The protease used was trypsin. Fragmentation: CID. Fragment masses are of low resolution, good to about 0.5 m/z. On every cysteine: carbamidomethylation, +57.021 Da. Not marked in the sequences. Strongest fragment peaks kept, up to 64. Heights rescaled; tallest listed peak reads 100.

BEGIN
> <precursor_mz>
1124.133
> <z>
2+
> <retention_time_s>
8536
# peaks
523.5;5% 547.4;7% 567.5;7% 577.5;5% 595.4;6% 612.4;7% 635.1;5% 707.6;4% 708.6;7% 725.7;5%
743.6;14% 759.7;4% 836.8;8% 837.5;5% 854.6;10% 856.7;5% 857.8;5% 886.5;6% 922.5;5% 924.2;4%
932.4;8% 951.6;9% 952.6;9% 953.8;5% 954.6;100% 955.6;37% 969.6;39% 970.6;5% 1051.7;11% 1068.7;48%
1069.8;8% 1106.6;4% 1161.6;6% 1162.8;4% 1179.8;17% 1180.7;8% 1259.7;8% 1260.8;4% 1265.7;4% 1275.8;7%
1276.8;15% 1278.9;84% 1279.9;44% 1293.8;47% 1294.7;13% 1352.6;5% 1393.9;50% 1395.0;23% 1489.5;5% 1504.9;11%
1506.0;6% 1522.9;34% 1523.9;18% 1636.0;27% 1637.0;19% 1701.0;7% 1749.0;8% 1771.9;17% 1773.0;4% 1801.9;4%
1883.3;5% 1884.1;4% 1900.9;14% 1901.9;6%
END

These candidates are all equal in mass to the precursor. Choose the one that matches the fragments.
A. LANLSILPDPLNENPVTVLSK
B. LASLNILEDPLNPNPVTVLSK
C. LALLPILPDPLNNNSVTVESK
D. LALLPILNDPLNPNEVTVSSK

Final answer: B, LASLNILEDPLNPNPVTVLSK.

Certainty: 0.99
Interpreted peaks:
  954.6 y(9)
  1278.9 y(12)
  1393.9 y(13)
  1068.7 y(10)
  1293.8 b(12)
  1279.9 y(12) M+1
  969.6 b(9)
  955.6 y(9) M+1
  1522.9 y(14)
  1636.0 y(15)
  1395.0 y(13) M+1
  1637.0 y(15) M+1
  1523.9 y(14) M+1
  1179.8 b(11)
  1276.8 b(12)-NH3
  743.6 y(7)
  1294.7 b(12) M+1
  1051.7 y(10)-NH3
  1504.9 b(14)
  854.6 b(8)
  951.6 b(9)-H2O
  1069.8 y(10) M+1
  1749.0 y(16)
  1180.7 b(11) M+1
  612.4 b(6)
  708.6 b(7)-NH3
  1275.8 b(12)-H2O
  547.4 y(5)
  1701.0 b(16)
  595.4 b(6)-NH3
  1883.3 b(18)-H2O
  970.6 b(9) M+1
  837.5 b(8)-NH3
  707.6 b(7)-H2O
  1265.7 a(12)